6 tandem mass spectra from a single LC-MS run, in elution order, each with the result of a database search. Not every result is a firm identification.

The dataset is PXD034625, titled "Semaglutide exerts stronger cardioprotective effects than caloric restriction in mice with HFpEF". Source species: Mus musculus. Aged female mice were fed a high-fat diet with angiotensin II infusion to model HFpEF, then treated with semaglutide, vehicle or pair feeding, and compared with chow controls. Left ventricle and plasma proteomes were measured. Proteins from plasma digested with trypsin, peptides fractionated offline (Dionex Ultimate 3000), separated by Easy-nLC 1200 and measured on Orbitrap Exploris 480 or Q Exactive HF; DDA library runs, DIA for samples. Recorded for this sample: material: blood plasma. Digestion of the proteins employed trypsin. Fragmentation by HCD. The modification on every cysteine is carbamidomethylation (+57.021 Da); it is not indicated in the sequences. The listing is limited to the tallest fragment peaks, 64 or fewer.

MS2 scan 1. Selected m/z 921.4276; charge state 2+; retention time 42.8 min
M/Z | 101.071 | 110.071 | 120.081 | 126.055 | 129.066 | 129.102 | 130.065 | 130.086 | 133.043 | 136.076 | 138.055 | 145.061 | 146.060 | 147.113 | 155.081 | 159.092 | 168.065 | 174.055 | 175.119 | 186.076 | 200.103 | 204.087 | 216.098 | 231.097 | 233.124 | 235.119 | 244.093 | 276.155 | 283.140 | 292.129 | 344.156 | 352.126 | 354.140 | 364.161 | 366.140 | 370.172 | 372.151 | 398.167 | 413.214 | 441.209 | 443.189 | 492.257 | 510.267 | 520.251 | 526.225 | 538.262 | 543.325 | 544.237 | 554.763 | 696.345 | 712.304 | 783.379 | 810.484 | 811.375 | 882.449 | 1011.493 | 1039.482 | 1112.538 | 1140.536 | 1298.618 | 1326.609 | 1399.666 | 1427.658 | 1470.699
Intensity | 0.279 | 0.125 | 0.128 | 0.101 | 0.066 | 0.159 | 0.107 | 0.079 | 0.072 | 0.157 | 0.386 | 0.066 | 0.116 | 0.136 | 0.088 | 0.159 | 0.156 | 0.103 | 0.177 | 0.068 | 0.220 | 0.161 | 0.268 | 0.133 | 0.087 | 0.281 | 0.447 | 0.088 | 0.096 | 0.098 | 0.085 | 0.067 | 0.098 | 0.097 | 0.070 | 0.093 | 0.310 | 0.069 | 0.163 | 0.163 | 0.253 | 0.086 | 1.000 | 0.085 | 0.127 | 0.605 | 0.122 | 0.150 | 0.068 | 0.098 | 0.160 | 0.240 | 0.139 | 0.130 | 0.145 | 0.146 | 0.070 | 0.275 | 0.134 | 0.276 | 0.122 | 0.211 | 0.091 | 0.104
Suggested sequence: (+27.99)-SGAQATWTEVSWPHEK
Chance of being right: 70%
Other candidates: S(+27.99)GAQATWTEVSWPHEK (confidence 10%)
Positional isomers that this scan does not fully resolve.
Assigned peaks (first sequence): imm(Q) = 101.071; imm(H) = 110.071; GA internal = 129.066; y1-H2O = 129.102; y1-NH3 = 130.086; a2 = 145.061; y1 = 147.113; imm(W) = 159.092; AQ internal = 200.103; a3 = 216.098; TE internal = 231.097; PH internal = 235.119; b3 = 244.093; y2 = 276.155; a4 = 344.156; b4-H2O = 354.140; PHE internal = 364.161; b4 = 372.151; y3 = 413.214; b5 = 443.189; y4-H2O = 492.257; y4 = 510.267; b6-H2O = 526.225; b6 = 544.237; y5 = 696.345; b7-H2O = 712.304; y6 = 783.379; y7 = 882.449; y8 = 1011.493; y9 = 1112.538; y10 = 1298.618; y11 = 1399.666; y12 = 1470.699

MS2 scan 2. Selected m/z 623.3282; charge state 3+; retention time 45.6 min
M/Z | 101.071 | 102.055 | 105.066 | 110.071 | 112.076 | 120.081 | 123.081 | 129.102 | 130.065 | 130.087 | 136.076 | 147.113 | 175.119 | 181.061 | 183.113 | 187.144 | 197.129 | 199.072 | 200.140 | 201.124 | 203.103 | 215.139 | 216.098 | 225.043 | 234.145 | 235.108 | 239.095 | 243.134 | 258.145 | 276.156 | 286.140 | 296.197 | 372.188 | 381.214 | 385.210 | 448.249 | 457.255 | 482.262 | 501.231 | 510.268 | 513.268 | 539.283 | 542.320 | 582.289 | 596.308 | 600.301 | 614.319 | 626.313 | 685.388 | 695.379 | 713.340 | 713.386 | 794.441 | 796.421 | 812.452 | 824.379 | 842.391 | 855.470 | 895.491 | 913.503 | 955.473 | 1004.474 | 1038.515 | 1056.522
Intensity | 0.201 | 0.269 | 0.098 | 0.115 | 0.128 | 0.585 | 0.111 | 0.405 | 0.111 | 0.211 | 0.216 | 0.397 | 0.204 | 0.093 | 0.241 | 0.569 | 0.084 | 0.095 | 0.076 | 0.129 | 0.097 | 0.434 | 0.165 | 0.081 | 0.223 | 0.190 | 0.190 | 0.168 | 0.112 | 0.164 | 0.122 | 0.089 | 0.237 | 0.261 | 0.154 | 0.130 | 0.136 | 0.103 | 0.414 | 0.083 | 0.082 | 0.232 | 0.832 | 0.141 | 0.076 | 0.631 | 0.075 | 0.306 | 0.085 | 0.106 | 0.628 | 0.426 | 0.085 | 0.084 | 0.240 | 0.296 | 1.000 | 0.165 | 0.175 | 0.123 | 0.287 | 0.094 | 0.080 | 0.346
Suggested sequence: SQK(+27.99)EVLVTIESSGTFSK
Chance of being right: 60%
Other candidates: (+27.99)-SQKEVLVTIESSGTFSK (confidence 25%)
Positional isomers that this scan does not fully resolve.
Assigned peaks (first sequence): imm(Q) = 101.071; imm(E) = 102.055; imm(F) = 120.081; y1-H2O = 129.102; y1-NH3 = 130.087; y1 = 147.113; VT-H2O internal = 183.113; TI-CO internal = 187.144; TI-H2O internal = 197.129; b2-NH3 = 199.072; VT internal = 201.124; TI internal = 215.139; b2 = 216.098; y2 = 234.145; FS internal = 235.108; IE internal = 243.134; K(+27.99)E-CO internal = 258.145; K(+27.99)E internal = 286.140; b3 = 372.188; y3 = 381.214; K(+27.99)EV internal = 385.210; b8-H2O++ = 448.249; b8++ = 457.255; y4 = 482.262; b4 = 501.231; QK(+27.99)EV internal = 513.268; y5 = 539.283; b5-H2O = 582.289; b5 = 600.301; y6 = 626.313; a6 = 685.388; b6-H2O = 695.379; b6 = 713.386; b7-H2O = 794.441; b7 = 812.452; y8-H2O = 824.379; y8 = 842.391; b8-H2O = 895.491; b8 = 913.503; y9 = 955.473; y10-H2O = 1038.515; y10 = 1056.522

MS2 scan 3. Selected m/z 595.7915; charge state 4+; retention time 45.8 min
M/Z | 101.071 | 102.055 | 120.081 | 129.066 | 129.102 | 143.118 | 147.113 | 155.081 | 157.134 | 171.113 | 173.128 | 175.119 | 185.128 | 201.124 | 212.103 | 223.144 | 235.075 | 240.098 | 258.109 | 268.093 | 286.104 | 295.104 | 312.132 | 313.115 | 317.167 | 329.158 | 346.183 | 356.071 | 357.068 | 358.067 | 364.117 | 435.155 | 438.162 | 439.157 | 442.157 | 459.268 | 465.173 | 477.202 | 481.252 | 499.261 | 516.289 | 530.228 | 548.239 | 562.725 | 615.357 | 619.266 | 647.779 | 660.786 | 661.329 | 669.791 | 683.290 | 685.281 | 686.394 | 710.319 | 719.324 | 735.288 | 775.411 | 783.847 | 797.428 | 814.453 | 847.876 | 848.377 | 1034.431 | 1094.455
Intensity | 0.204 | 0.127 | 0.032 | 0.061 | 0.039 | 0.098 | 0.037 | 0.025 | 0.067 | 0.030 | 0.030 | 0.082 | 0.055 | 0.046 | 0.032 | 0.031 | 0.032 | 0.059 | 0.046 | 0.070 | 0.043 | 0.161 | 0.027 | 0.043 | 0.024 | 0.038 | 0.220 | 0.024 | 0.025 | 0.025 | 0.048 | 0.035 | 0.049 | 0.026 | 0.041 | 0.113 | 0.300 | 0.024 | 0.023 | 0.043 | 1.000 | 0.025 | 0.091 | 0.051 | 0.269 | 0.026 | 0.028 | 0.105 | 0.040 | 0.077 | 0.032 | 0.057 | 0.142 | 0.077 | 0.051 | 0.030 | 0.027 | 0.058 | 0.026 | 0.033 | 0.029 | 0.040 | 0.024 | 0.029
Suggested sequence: IASM(+15.99)EIPNDDITVEQAVGLGNR, carrying a sodium ion in place of a proton (+21.982 Da) at an undetermined site
Chance of being right: 40%
Assigned peaks: imm(Q) = 101.071; imm(E) = 102.055; AV-CO internal = 143.118; a2 = 157.134; AV internal = 171.113; TV-CO internal = 173.128; y1 = 175.119; b2 = 185.128; TV internal = 201.124; PN internal = 212.103; SM(+15.99) internal = 235.075; EQ-H2O internal = 240.098; EQ internal = 258.109; y3-NH3 = 329.158; y3 = 346.183; SM(+15.99)E internal = 364.117; ASM(+15.99)E internal = 435.155; y4 = 459.268; SM(+15.99)EI internal = 477.202; y5-NH3 = 499.261; y5 = 516.289; b5-H2O = 530.228; b5 = 548.239; y6 = 615.357; b6 = 661.329; y7 = 686.394; y8-NH3 = 797.428; y8 = 814.453

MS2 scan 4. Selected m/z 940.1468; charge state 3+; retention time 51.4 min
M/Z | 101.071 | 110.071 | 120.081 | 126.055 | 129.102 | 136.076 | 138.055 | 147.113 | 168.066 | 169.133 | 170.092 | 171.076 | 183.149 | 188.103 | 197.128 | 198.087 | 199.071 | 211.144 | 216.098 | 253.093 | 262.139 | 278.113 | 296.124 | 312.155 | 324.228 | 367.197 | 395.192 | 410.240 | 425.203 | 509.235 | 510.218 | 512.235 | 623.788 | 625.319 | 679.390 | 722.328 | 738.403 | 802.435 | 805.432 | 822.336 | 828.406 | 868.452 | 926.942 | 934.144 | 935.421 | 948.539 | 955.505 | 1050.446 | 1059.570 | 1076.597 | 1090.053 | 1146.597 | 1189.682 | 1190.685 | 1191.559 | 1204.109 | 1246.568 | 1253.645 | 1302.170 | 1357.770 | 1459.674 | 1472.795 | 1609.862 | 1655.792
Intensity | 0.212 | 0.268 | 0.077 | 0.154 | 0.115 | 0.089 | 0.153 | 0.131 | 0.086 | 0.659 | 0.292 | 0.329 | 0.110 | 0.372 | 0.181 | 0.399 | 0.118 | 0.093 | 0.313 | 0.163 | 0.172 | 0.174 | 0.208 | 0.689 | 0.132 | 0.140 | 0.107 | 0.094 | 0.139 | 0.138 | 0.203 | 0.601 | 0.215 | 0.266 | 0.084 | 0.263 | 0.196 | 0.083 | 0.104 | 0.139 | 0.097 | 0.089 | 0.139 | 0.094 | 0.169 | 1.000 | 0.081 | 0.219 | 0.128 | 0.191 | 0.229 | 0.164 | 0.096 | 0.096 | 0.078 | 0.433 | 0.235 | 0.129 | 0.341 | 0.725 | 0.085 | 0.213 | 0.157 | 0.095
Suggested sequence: QSPVDID(-18.01)TATAQHDPALQPLLISYDK
Chance of being right: 60%
Other candidates: QSPVDIDT(-18.01)ATAQHDPALQPLLISYDK (confidence 25%)
Positional isomers that this scan does not fully resolve.
Assigned peaks (first sequence): a1 = 101.071; imm(H) = 110.071; y1-H2O = 129.102; imm(Y) = 136.076; y1 = 147.113; PV-CO internal = 169.133; PL-CO internal = 183.149; a2 = 188.103; PV internal = 197.128; b2-H2O = 198.087; b2-NH3 = 199.071; PL internal = 211.144; b2 = 216.098; HD internal = 253.093; y2 = 262.139; b3-NH3 = 296.124; PVD internal = 312.155; PLL internal = 324.228; b4-NH3 = 395.192; PALQ internal = 410.240; y3 = 425.203; b5-H2O = 509.235; b5-NH3 = 510.218; y4 = 512.235; y5 = 625.319; y12++ = 679.390; b14-H2O++ = 722.328; y6 = 738.403; y14++ = 805.432; y24+++ = 868.452; b18-H2O++ = 926.942; precursor-H2O+++ = 934.144; y8 = 948.539; y17++ = 955.505; y9-NH3 = 1059.570; y9 = 1076.597; y20++ = 1090.053; y21++ = 1146.597; y10 = 1189.682; y10 isotope = 1190.685; b12-H2O = 1191.559; y22++ = 1204.109; y23++ = 1253.645; y24++ = 1302.170; y12 = 1357.770; y13 = 1472.795; y14 = 1609.862

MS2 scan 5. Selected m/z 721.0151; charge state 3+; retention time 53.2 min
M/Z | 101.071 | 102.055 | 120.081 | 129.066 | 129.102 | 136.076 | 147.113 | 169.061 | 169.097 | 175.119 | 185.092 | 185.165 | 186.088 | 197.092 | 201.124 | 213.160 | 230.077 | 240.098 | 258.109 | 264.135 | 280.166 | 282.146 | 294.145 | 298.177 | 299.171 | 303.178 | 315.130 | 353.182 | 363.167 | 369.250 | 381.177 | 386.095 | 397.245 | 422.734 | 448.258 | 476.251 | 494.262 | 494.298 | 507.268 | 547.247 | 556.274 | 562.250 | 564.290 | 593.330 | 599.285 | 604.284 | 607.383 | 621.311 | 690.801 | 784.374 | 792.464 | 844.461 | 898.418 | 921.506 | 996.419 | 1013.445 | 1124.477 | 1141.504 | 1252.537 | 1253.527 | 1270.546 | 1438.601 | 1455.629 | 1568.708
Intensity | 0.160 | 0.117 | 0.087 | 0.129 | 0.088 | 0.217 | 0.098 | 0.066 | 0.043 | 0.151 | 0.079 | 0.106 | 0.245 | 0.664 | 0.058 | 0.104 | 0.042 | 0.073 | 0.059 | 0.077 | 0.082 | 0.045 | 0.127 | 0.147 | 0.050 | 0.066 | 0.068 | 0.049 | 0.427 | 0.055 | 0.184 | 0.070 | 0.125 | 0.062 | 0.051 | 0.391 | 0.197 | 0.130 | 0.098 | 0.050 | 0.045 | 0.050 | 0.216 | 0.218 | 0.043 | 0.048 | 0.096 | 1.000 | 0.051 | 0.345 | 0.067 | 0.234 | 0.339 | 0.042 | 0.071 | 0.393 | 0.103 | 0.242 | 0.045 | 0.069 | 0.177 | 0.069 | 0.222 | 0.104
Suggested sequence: (+27.99)-APPSIVLGQEQDNYGGGFQR
Chance of being right: 85%
Assigned peaks: imm(Q) = 101.071; imm(E) = 102.055; imm(F) = 120.081; imm(Y) = 136.076; a2 = 169.097; y1 = 175.119; PS internal = 185.092; IV-CO internal = 185.165; GQ internal = 186.088; b2 = 197.092; SI internal = 201.124; IV internal = 213.160; DN internal = 230.077; QE-H2O internal = 240.098; QE internal = 258.109; PPS-H2O internal = 264.135; PSI-H2O internal = 280.166; PPS internal = 282.146; b3 = 294.145; PSI internal = 298.177; LGQ internal = 299.171; y2 = 303.178; GQE internal = 315.130; a4 = 353.182; b4-H2O = 363.167; b4 = 381.177; PSIV internal = 397.245; b5-H2O = 476.251; b5 = 494.262; PPSIV internal = 494.298; y4 = 507.268; y10-H2O++ = 562.250; y5 = 564.290; b6 = 593.330; y6-NH3 = 604.284; PPSIVL internal = 607.383; y6 = 621.311; y12-H2O++ = 690.801; y7 = 784.374; y8 = 898.418; y9-NH3 = 996.419; y9 = 1013.445; y10-NH3 = 1124.477; y10 = 1141.504; y11-H2O = 1252.537; y11-NH3 = 1253.527; y11 = 1270.546; y13-NH3 = 1438.601; y13 = 1455.629; y14 = 1568.708

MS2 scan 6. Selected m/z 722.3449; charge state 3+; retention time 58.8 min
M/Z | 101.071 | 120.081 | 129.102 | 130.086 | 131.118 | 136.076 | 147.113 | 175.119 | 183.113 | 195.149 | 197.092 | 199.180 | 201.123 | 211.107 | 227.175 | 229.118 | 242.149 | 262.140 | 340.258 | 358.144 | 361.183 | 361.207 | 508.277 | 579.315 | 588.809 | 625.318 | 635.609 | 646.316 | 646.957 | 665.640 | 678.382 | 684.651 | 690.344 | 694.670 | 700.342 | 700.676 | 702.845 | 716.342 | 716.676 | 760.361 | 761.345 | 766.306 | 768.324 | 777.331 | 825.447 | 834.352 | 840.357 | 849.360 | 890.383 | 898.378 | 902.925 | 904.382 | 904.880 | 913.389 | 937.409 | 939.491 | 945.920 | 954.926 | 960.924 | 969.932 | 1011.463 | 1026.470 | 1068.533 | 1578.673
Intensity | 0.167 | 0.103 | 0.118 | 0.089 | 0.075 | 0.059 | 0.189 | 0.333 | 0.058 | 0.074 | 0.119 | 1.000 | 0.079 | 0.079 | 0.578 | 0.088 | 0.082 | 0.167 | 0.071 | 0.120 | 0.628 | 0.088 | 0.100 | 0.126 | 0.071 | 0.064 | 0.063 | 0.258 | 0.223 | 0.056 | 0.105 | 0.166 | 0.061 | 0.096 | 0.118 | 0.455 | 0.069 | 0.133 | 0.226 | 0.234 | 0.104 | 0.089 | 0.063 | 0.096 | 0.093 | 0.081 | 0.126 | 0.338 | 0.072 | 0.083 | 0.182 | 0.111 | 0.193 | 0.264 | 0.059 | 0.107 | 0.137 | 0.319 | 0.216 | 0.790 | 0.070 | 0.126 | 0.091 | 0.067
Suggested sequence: IILQGSPVVQMAEDAVDGER and a calcium ion in place of two protons (+37.947 Da), position not fixed by the fragments
Chance of being right: 40%
Assigned peaks: imm(Q) = 101.071; y1 = 175.119; a2 = 199.180; b2 = 227.175; LQ internal = 242.149; b3 = 340.258; y3 = 361.183; y6 = 646.316; y18+++ = 646.957; y19+++ = 684.651; precursor-H2O+++ = 716.342; precursor-NH3+++ = 716.676; y7 = 761.345; y14-H2O++ = 768.324; y14++ = 777.331; y16-H2O++ = 840.357; y16++ = 849.360; y17-H2O++ = 904.382; y17-NH3++ = 904.880; y17++ = 913.389; y18-H2O++ = 960.924; y18++ = 969.932; y19++ = 1026.470